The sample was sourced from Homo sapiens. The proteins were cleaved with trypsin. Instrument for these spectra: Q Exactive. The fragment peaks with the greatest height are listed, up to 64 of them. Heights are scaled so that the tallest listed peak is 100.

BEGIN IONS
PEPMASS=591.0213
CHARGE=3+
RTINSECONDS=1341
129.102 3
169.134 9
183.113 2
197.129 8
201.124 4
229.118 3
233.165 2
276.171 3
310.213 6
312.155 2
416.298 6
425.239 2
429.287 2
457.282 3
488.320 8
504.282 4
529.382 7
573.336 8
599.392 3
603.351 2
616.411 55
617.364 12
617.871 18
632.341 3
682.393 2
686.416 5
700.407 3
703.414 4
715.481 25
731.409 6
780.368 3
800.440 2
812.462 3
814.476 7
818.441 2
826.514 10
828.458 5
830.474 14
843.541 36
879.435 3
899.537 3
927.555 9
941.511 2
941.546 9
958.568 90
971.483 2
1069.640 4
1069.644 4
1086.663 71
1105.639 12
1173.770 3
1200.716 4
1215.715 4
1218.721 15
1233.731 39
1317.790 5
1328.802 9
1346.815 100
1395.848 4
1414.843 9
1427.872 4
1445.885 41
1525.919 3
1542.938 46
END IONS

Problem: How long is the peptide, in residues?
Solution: Residue count: 15.

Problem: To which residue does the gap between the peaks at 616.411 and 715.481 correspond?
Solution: The residue mass of valine (V) is 99.068, which matches the gap of 99.070.

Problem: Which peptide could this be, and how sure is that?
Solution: LDPVLFKDQVSILRK
Match probability: 99%

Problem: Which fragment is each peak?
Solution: y3 = 416.298; y4 = 529.382; y5 = 616.411; y6 = 715.481; y7 = 843.541; y8 = 958.568; y9 = 1086.663; y10 = 1233.731; y10²⁺ = 617.364; y11 = 1346.815; y12 = 1445.885; y13 = 1542.938; b2 = 229.118; b4 = 425.239; y1-H2O = 129.102; y5-NH3 = 599.392; y7-NH3 = 826.514; y8-NH3 = 941.546; y9-NH3 = 1069.640; y10-H2O = 1215.715; y11-H2O = 1328.802; y12-H2O = 1427.872; y13-NH3 = 1525.919; a2 = 201.124; int. PV-CO = 169.134; int. PV = 197.129; int. FK = 276.171; int. PVL = 310.213; int. DPV = 312.155; int. PVLF = 457.282; int. VLFK = 488.320; int. LFKD = 504.282; int. PVLFKD = 700.407; y10²⁺ 13C = 617.871